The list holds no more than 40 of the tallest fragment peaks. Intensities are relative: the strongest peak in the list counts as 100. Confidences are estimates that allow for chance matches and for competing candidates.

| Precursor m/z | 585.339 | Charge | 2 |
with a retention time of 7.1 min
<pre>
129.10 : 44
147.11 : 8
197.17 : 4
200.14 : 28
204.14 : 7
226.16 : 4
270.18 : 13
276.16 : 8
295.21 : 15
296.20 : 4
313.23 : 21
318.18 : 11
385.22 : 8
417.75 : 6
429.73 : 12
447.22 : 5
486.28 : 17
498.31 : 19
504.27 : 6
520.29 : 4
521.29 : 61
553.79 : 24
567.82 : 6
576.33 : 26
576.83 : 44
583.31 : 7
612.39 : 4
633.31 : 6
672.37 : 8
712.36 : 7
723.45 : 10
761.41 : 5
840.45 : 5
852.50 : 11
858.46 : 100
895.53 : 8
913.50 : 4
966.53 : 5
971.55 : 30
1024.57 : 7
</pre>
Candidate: RVEIPKENGK
Reliability: very strong, 99%
Theoretical neutral mass: 1168.6564 Da | Share of listed intensity explained: 33% | Observed mass: 1168.663 Da | Order taken from the database: R1-E3, P5-K6
Assigned peaks:
ion	m/z
y1	147.11
y2	204.14
y3	318.18
y4	447.22
y6	672.37
b3	385.22
b4	498.31
b6	723.45
b7	852.50
y1-H2O	129.10
b7-H2O²⁺	417.75
parent-H2O²⁺	576.33
parent-NH3²⁺	576.83

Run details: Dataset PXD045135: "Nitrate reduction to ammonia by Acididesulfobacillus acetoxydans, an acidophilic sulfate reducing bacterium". The sample under study is from Acididesulfobacillus acetoxydans. Sample conditions: strain: DSM 29876; material: cells; medium: anoxic basal medium with glycerol and yeast extract; time: mid-exponential phase; treatment: sulfate as electron acceptor (20 mM sulfate). Protease: trypsin. These are HCD spectra acquired on Orbitrap Exploris 480.